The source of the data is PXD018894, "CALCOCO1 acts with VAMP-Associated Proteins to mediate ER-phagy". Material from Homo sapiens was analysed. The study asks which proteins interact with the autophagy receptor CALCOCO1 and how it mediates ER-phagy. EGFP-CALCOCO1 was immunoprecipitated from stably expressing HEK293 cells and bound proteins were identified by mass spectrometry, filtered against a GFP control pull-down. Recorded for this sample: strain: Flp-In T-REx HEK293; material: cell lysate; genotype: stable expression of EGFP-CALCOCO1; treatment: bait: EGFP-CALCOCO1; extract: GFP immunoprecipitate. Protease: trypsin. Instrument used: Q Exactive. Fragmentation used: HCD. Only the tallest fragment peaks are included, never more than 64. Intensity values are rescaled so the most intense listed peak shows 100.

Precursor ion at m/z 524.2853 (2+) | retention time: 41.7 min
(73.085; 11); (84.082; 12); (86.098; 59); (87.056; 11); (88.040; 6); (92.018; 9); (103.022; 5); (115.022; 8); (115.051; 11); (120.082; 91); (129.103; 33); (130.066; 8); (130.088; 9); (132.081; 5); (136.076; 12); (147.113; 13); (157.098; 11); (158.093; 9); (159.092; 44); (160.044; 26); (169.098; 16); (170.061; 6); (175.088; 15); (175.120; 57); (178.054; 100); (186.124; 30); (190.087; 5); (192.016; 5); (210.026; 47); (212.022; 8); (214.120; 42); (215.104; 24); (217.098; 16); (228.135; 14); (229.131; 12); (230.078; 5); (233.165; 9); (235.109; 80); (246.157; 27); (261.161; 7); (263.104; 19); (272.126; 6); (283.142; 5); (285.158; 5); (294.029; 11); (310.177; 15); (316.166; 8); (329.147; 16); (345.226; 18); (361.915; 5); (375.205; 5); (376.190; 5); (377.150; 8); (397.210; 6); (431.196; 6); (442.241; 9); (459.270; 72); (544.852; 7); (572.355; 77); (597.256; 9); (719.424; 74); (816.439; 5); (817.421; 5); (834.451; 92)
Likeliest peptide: GGVN(+0.98)FLNVAR
Estimated probability: 0.99
Next best: none found
Modifications: deamidation on N4
Elemental formula: C46H74N14O14
Backbone bonds with an ion: 8 of 9
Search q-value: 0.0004
Protein match: Calcium-binding and coiled-coil domain-containing protein 1 (CALCOCO1, Q9P1Z2)
Order not shown by the fragments: none
Ions assigned:
(73.085; 11) <none>; (84.082; 12) <none>; (86.098; 59) <Imm-L/I>; (87.056; 11) <a(2)>; (88.040; 6) <none>; (92.018; 9) <none>; (103.022; 5) <none>; (115.022; 8) <none>; (115.051; 11) <b(2)>; (120.082; 91) <Imm-F>; (129.103; 33) <internal-GV-28>; (130.066; 8) <none>; (130.088; 9) <none>; (132.081; 5) <none>; (136.076; 12) <none>; (147.113; 13) <none>; (157.098; 11) <internal-GV>; (158.093; 9) <y(1)-17>; (159.092; 44) <none>; (160.044; 26) <none>; (169.098; 16) <none>; (170.061; 6) <none>; (175.088; 15) <none>; (175.120; 57) <y(1)>; (178.054; 100) <none>; (186.124; 30) <a(3)>; (190.087; 5) <none>; (192.016; 5) <none>; (210.026; 47) <none>; (212.022; 8) <none>; (214.120; 42) <b(3)>; (215.104; 24) <internal-VN(+0.98)>; (217.098; 16) <none>; (228.135; 14) <internal-LN>; (229.131; 12) <y(2)-17>; (230.078; 5) <none>; (233.165; 9) <internal-FL-28>; (235.109; 80) <internal-N(+0.98)F-28>; (246.157; 27) <y(2)>; (261.161; 7) <internal-FL>; (263.104; 19) <internal-N(+0.98)F>; (272.126; 6) <internal-GVN(+0.98)>; (283.142; 5) <none>; (285.158; 5) <internal-NVA>; (294.029; 11) <none>; (310.177; 15) <none>; (316.166; 8) <none>; (329.147; 16) <b(4)>; (345.226; 18) <y(3)>; (361.915; 5) <none>; (375.205; 5) <internal-FLN>; (376.190; 5) <internal-N(+0.98)FL>; (377.150; 8) <none>; (397.210; 6) <none>; (431.196; 6) <none>; (442.241; 9) <y(4)-17>; (459.270; 72) <y(4)>; (544.852; 7) <none>; (572.355; 77) <y(5)>; (597.256; 9) <none>; (719.424; 74) <y(6)>; (816.439; 5) <none>; (817.421; 5) <y(7)-17>; (834.451; 92) <y(7)>